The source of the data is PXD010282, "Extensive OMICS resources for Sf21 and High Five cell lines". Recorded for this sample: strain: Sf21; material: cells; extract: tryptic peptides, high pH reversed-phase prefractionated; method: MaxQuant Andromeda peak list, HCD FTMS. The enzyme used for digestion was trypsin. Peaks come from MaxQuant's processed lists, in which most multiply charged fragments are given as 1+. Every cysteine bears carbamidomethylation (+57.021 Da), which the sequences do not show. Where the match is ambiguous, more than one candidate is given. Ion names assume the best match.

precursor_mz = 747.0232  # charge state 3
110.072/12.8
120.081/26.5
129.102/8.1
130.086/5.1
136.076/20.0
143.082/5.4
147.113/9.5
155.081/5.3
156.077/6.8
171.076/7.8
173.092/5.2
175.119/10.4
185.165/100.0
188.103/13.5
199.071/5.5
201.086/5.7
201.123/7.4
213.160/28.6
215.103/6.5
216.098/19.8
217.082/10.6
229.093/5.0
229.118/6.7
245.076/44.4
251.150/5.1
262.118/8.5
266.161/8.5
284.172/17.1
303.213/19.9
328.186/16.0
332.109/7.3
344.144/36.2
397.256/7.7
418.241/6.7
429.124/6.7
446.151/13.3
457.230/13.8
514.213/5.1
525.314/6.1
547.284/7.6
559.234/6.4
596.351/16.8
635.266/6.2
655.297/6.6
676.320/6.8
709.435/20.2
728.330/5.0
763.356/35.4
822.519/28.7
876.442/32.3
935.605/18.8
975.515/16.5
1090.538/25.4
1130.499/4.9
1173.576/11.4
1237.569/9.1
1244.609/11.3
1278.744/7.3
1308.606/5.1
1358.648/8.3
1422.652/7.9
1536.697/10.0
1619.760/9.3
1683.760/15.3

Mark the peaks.
147.11	y1
303.21	y2
418.24	y3
547.28	y4
676.32	y5
763.36	y6
876.44	y7
975.52	y8
1090.54	y9
1237.57	y10
1308.61	y11
1422.65	y12
1536.70	y13
1683.76	y14
213.16	b2
328.19	b3
457.23	b4
129.10	y1-18
130.09	y1-17
1173.58	y10-64
1244.61	y11-64
1358.65	y12-64
1619.76	y14-64
185.17	a2
199.07	SE-18 internal
201.12	LS internal
215.10	VD internal
217.08	SE internal
229.09	NN internal
229.12	EV internal
245.08	DE internal
262.12	FN internal
344.14	VDE internal
120.08	immonium F

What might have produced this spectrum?
* LVDEVFNNAM(ox)DVLSEEDRK	0.99

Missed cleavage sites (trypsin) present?
No cut occurred after R18, so the count is 1.

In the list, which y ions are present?
y1, y2, y3, y4, y5, y6, y7, y8, y9, y10, y11, y12, y13 and y14.

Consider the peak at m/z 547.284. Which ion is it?
The signal at m/z 547.284 is annotated y4: the last 4 residues (EDRK), charge 1+.

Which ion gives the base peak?
The peak at m/z 185.165 is a2: the first 2 residues (LV), charge 1+, minus CO.